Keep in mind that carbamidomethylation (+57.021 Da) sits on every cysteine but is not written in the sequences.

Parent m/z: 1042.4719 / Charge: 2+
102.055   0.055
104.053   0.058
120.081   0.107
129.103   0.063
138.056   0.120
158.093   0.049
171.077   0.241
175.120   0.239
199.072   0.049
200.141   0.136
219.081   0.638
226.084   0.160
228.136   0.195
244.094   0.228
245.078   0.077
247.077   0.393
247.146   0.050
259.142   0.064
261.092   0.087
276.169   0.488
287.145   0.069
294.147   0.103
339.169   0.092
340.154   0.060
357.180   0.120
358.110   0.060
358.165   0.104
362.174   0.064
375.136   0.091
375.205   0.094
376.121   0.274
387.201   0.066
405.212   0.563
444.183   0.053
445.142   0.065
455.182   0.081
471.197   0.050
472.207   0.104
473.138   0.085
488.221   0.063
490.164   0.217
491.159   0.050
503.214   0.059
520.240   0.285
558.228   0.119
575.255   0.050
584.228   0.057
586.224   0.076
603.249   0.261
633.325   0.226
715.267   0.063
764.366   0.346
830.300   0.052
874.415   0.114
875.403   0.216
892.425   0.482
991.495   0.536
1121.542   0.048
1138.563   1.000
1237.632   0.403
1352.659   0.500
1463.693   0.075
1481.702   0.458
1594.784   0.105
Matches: {"DMENLEDVFVQMLDETR": 0.99}
PTMs: none
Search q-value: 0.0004
Protein: Complement factor B (CFB, A0A6J2DV32)
Residues: 457-473
Taxon: Zalophus californianus
Observed mass: 2082.929 Da
Peak assignments:
102.055   0.055 [imm(E)]
104.053   0.058 [imm(M)]
120.081   0.107 [imm(F)]
129.103   0.063 [unknown]
138.056   0.120 [unknown]
158.093   0.049 [y1-17]
171.077   0.241 [unknown]
175.120   0.239 [y1]
199.072   0.049 [unknown]
200.141   0.136 [internal NL-28]
219.081   0.638 [a2]
226.084   0.160 [internal EN-18]
228.136   0.195 [internal NL]
244.094   0.228 [internal EN]
245.078   0.077 [internal ED]
247.077   0.393 [b2]
247.146   0.050 [internal VF]
259.142   0.064 [y2-17]
261.092   0.087 [internal ME]
276.169   0.488 [y2]
287.145   0.069 [unknown]
294.147   0.103 [unknown]
339.169   0.092 [internal ENL-18]
340.154   0.060 [internal LED-18]
357.180   0.120 [internal ENL]
358.110   0.060 [b3-18]
358.165   0.104 [internal LED]
362.174   0.064 [internal DVF]
375.136   0.091 [internal MEN]
375.205   0.094 [internal FVQ]
376.121   0.274 [b3]
387.201   0.066 [y3-18]
405.212   0.563 [y3]
444.183   0.053 [unknown]
445.142   0.065 [unknown]
455.182   0.081 [unknown]
471.197   0.050 [unknown]
472.207   0.104 [internal NLED]
473.138   0.085 [b4-17]
488.221   0.063 [internal MENL]
490.164   0.217 [b4]
491.159   0.050 [unknown]
503.214   0.059 [y4-17]
520.240   0.285 [y4]
558.228   0.119 [unknown]
575.255   0.050 [a5]
584.228   0.057 [unknown]
586.224   0.076 [b5-17]
603.249   0.261 [b5]
633.325   0.226 [y5]
715.267   0.063 [b6-17]
764.366   0.346 [y6]
830.300   0.052 [b7-17]
874.415   0.114 [y7-18]
875.403   0.216 [y7-17]
892.425   0.482 [y7]
991.495   0.536 [y8]
1121.542   0.048 [y9-17]
1138.563   1.000 [y9]
1237.632   0.403 [y10]
1352.659   0.500 [y11]
1463.693   0.075 [y12-18]
1481.702   0.458 [y12]
1594.784   0.105 [y13]

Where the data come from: Organism of origin: Zalophus californianus. Conditions of this sample: material: plasma, undepleted. The proteins underwent trypsin digestion. Spectra were acquired on Orbitrap Fusion Lumos.